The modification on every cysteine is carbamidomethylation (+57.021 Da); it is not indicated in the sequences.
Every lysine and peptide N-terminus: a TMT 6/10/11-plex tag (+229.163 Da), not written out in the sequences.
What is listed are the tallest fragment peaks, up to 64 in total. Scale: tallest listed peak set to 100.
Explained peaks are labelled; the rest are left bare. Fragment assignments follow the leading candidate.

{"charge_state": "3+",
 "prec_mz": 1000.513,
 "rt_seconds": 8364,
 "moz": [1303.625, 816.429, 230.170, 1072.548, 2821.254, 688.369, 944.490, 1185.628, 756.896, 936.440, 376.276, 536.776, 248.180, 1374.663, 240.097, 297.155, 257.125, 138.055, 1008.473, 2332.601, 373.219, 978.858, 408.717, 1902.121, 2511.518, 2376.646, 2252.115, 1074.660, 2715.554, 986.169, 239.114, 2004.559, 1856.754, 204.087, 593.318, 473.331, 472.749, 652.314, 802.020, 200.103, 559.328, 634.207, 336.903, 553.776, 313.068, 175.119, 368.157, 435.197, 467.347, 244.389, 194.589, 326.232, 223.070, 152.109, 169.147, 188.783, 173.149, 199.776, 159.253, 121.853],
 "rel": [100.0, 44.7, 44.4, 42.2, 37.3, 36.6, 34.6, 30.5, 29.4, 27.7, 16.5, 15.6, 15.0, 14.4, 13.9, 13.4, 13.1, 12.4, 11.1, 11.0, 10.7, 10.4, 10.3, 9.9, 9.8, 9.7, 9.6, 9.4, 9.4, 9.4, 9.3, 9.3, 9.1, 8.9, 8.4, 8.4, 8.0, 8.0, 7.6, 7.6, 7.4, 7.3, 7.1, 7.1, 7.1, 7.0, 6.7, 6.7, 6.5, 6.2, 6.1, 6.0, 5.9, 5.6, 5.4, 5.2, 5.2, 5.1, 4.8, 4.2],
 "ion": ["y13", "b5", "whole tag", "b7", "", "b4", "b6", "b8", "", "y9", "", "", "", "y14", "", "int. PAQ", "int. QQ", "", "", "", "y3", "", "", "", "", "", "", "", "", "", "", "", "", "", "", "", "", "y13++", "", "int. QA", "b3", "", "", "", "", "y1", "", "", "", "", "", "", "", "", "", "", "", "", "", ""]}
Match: ISEEQQQLQQALAPAQASSNSSTPTR (90%)
Mods: only the fixed ones | Chemical formula: C121[13C]4H208N37[15N]O47 | Theoretical neutral mass: 2998.5159 Da | Share of listed intensity explained: 51% | Bond coverage: 11 of 25 | From protein: Golgin subfamily A member 4 (GOLGA4, Q13439) | Protein positions: 9-34 | Species: Homo sapiens

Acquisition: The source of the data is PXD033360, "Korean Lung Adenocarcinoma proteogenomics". Sampled organism(s): Homo sapiens. The sample: material: lung tissue; clinical group: never-smoker lung adenocarcinoma without EGFR or ALK alteration; extract: tryptic peptides, high-pH reversed-phase fraction, global proteome; fraction: 6. Cleaved with trypsin. Tandem mass spectra were obtained on Q Exactive by means of HCD fragmentation.